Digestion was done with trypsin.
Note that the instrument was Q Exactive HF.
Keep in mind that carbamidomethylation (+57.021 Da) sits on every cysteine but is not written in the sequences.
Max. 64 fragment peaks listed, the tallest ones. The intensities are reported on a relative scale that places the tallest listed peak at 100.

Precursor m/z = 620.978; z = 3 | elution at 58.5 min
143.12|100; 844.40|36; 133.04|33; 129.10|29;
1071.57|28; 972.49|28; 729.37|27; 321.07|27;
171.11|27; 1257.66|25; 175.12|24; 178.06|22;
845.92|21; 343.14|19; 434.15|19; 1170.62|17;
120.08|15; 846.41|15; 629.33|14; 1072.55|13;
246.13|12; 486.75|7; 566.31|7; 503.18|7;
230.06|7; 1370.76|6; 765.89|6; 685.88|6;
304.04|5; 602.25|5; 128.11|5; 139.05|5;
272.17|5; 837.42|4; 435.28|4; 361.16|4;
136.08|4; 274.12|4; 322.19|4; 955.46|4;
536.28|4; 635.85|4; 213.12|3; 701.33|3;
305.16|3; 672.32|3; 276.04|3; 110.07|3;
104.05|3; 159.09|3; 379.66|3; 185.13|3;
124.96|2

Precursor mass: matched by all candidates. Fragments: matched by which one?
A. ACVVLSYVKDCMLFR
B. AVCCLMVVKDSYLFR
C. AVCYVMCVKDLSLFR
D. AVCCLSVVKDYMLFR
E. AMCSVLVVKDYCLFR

Choice D, AVCCLSVVKDYMLFR.

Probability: 99%
Fragment assignments:
immonium M 104.05
immonium F 120.08
immonium C(cam) 133.04
immonium Y 136.08
a2 143.12
b2 171.11
y1 175.12
int(CL-CO) 246.13
int(CL) 274.12
y2-NH3 305.16
int(CC) 321.07
y2 322.19
int(CCL) 434.15
y3 435.28
y7++ 486.75
y8++ 536.28
y4 566.31
y10++ 629.33
y11++ 685.88
y5 729.37
y12++ 765.89
y6 844.40
y13++ 845.92
y7-NH3 955.46
y7 972.49
y8 1071.57
y9 1170.62
y10 1257.66
y11 1370.76